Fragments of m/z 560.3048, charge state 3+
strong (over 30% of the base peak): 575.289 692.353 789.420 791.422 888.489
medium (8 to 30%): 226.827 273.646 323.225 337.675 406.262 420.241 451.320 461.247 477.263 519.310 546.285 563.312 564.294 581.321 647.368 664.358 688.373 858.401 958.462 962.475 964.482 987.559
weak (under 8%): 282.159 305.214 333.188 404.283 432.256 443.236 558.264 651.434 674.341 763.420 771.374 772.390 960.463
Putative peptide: (+304.21)-DGSQVVTLNQGTR - 99%
Explained intensity: 66% | Observed mass: 1677.893 Da
Annotation: tag ion (305.214), y3 (333.188), b1 (420.241), y4-H2O (443.236), y4 (461.247), b2 (477.263), b3-H2O (546.285), y5-NH3 (558.264), b3 (564.294), y5 (575.289), a4 (664.358), b4-H2O (674.341), y6 (688.373), b4 (692.353), y7-NH3 (772.390), y7 (789.420), b5 (791.422), y8 (888.489), y9 (987.559)

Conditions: Proteins were subjected to digestion with trypsin. Instrument: Orbitrap Fusion Lumos.